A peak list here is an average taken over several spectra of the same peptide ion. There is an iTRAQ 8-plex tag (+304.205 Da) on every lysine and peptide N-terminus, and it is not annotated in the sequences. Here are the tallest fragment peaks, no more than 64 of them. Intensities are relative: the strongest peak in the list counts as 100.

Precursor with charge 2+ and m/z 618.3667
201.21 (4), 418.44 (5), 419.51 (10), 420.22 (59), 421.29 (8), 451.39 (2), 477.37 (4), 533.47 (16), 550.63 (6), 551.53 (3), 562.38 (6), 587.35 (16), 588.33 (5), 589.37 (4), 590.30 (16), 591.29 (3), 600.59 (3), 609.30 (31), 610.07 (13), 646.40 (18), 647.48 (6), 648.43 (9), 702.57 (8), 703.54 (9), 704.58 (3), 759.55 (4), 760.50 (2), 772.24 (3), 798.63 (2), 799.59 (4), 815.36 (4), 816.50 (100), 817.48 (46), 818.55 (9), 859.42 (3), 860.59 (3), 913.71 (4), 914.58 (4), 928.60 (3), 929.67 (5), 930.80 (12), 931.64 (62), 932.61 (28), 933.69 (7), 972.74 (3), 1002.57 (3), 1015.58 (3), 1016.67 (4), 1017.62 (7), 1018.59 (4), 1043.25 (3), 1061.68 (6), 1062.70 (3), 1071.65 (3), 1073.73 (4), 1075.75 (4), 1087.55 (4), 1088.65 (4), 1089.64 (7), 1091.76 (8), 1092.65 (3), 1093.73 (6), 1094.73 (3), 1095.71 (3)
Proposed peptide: DGILSSLAR
Confidence in the match: firm
Formula: C46[13C]7H94N15[15N]O17
Monoisotopic mass: 1234.7188 Da
Explained intensity: 52%
Bonds covered: 5 of 8
Source protein: Alanine aminotransferase 1, mitochondrial (ALAAT1, F4I7I0)
Residues: 426-434
Residues the ladder does not order: S5-A8
What each peak is: 816.50: y8, 420.22: b1, 817.48: y8 isotope, 609.30: p-H2O 2+, 646.40: y6, 590.30: b3, 533.47: y5, 703.54: b4, 421.29: b1 isotope, 647.48: y6 isotope, 1061.68: b8, 562.38: a3, 477.37: b2, 759.55: y7, 859.42: b6-H2O, 1062.70: b8 isotope, 704.58: b4 isotope, 591.29: b3 isotope, 760.50: y7 isotope, 798.63: y8-H2O

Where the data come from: Species: Arabidopsis thaliana. The method of fragmentation was CID. Fragment m/z values are accurate only to about 0.5.